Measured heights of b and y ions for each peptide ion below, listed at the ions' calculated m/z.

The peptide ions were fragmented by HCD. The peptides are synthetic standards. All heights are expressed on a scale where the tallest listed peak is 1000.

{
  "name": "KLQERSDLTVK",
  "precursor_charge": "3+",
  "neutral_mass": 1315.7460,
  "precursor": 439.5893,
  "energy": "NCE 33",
  "ions": [[147.113,1000,"y1"],[242.186,61,"b2"],[246.181,318,"y2"],[347.229,91,"y3"],[409.740,30,"y7^2"],[429.227,455,"b7^2"],[460.313,136,"y4"],[474.261,76,"y8^2"],[485.769,167,"b8^2"],[499.287,30,"b4"],[536.293,182,"b9^2"],[538.291,530,"y9^2"],[575.340,15,"y5"],[585.828,121,"b10^2"],[594.833,984,"y10^2"],[662.372,30,"y6"],[857.448,91,"b7"],[947.516,30,"y8"],[970.532,61,"b8"],[1071.579,76,"b9"]]
}

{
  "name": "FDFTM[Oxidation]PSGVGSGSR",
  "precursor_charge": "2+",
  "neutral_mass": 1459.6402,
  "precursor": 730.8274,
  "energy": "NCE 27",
  "ions": [[263.103,70,"b2"],[319.172,20,"y3"],[402.204,20,"y9^2"],[406.204,10,"y4"],[410.171,40,"b3"],[463.226,90,"y5"],[475.722,60,"y10^2"],[511.219,60,"b4"],[526.245,30,"y11^2"],[562.294,20,"y6"],[599.780,50,"y12^2"],[619.316,50,"y7"],[658.254,80,"b5"],[706.348,40,"y8"],[803.401,1000,"y9"],[950.436,130,"y10"],[1051.484,70,"y11"],[1198.552,10,"y12"]]
}

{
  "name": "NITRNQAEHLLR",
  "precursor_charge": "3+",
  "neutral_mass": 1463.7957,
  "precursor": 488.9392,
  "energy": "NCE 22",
  "ions": [[175.119,20,"y1"],[228.134,90,"b2"],[269.677,80,"y4^2"],[288.203,30,"y2"],[334.198,20,"y5^2"],[364.196,40,"b6^2"],[369.716,20,"y6^2"],[399.714,50,"b7^2"],[401.287,60,"y3"],[532.765,60,"b9^2"],[538.346,110,"y4"],[568.818,40,"y9^2"],[589.307,30,"b10^2"],[619.342,1000,"y10^2"],[645.849,20,"b11^2"],[667.389,80,"y5"],[675.884,30,"y11^2"],[738.426,30,"y6"],[798.422,20,"b7"],[927.464,30,"b8"]]
}

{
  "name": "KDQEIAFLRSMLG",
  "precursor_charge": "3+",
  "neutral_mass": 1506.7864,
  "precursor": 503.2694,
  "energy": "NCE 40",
  "ions": [[189.123,552,"y2"],[244.129,448,"b2"],[251.119,42,"b4^2"],[282.152,52,"y5^2"],[320.164,21,"y3"],[372.188,250,"b3"],[501.230,1000,"b4"],[504.289,115,"y9^2"],[551.306,479,"b9^2"],[563.297,396,"y5"],[594.822,500,"b10^2"],[614.314,542,"b5"],[660.342,94,"b11^2"],[676.381,688,"y6"],[685.352,281,"b6"],[823.449,812,"y7"],[832.420,62,"b7"],[894.487,427,"y8"],[945.504,73,"b8"]]
}

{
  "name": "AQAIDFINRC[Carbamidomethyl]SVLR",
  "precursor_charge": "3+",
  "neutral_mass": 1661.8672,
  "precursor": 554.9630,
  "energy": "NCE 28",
  "ions": [[175.119,20,"y1"],[200.103,210,"b2"],[271.140,80,"b3"],[452.743,20,"y7^2"],[509.285,30,"y8^2"],[582.819,130,"y9^2"],[640.332,220,"y10^2"],[696.874,260,"y11^2"],[732.393,1000,"y12^2"],[796.422,10,"y13^2"]]
}

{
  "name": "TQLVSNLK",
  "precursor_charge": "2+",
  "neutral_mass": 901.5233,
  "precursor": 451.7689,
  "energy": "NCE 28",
  "ions": [[147.113,30,"y1"],[230.114,630,"b2"],[260.197,30,"y2"],[343.198,100,"b3"],[374.240,30,"y3"],[401.245,20,"y7^2"],[442.266,10,"b4"],[461.272,250,"y4"],[560.340,360,"y5"],[673.424,1000,"y6"],[801.483,20,"y7"]]
}

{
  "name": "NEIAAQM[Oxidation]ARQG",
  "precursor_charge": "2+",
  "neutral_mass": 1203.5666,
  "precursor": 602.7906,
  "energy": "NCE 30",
  "ions": [[204.098,40,"y2"],[244.093,1000,"b2"],[353.669,20,"y6^2"],[357.177,510,"b3"],[360.199,90,"y3"],[389.187,40,"y7^2"],[424.706,30,"y8^2"],[428.214,120,"b4"],[431.236,120,"y4"],[481.248,80,"y9^2"],[499.251,30,"b5"],[578.271,150,"y5"],[706.330,240,"y6"],[774.345,20,"b7"],[777.367,460,"y7"],[848.404,860,"y8"],[961.488,290,"y9"],[1001.483,30,"b9"]]
}

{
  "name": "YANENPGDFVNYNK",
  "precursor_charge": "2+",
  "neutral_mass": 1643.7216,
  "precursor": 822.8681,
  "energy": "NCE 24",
  "ions": [[147.113,30,"y1"],[235.108,100,"b2"],[261.156,120,"y2"],[349.151,150,"b3"],[424.219,90,"y3"],[478.193,170,"b4"],[527.254,50,"y9^2"],[538.262,220,"y4"],[584.275,40,"y10^2"],[592.236,300,"b5"],[637.330,60,"y5"],[689.289,20,"b6"],[705.818,80,"y12^2"],[741.336,30,"y13^2"],[746.310,10,"b7"],[784.399,100,"y6"],[861.337,30,"b8"],[899.426,40,"y7"],[956.447,80,"y8"],[1008.406,20,"b9"],[1053.500,1000,"y9"],[1107.474,30,"b10"],[1167.543,250,"y10"],[1221.517,10,"b11"],[1296.585,60,"y11"],[1384.580,20,"b12"],[1410.628,40,"y12"]]
}

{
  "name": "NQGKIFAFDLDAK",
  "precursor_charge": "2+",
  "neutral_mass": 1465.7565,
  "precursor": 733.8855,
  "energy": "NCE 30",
  "ions": [[147.113,150,"y1"],[218.150,370,"y2"],[333.177,180,"y3"],[428.225,170,"b4"],[446.261,210,"y4"],[541.309,50,"b5"],[561.288,180,"y5"],[584.324,20,"y10^2"],[612.835,10,"y11^2"],[676.864,40,"y12^2"],[688.378,20,"b6"],[708.356,290,"y6"],[759.415,20,"b7"],[779.393,530,"y7"],[906.483,20,"b8"],[926.462,1000,"y8"],[1021.510,20,"b9"],[1039.546,410,"y9"]]
}

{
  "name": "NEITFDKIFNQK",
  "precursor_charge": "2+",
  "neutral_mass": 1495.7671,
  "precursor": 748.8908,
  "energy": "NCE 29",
  "ions": [[147.113,230,"y1"],[275.171,170,"y2"],[389.214,630,"y3"],[446.748,20,"y7^2"],[520.282,40,"y8^2"],[536.283,1000,"y4"],[570.806,130,"y9^2"],[649.367,550,"y5"],[691.869,200,"y11^2"],[848.415,90,"b7"],[961.499,80,"b8"],[1108.567,120,"b9"],[1140.605,30,"y9"]]
}

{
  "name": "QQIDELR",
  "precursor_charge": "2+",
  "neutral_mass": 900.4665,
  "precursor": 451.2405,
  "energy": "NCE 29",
  "ions": [[175.119,270,"y1"],[257.124,50,"b2"],[288.203,480,"y2"],[323.182,50,"y5^2"],[417.246,370,"y3"],[532.273,1000,"y4"],[645.357,920,"y5"],[773.415,70,"y6"]]
}

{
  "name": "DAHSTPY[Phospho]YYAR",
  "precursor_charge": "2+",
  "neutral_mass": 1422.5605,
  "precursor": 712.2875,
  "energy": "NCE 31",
  "ions": [[175.119,100,"y1"],[246.156,50,"y2"],[324.130,550,"b3"],[409.219,20,"y3"],[411.162,220,"b4"],[456.686,30,"y6^2"],[512.210,90,"b5"],[572.283,30,"y4"],[619.255,320,"y9^2"],[654.774,40,"y10^2"],[815.312,30,"y5"],[912.365,1000,"y6"],[1013.413,470,"y7"],[1015.356,10,"b8"],[1100.445,690,"y8"]]
}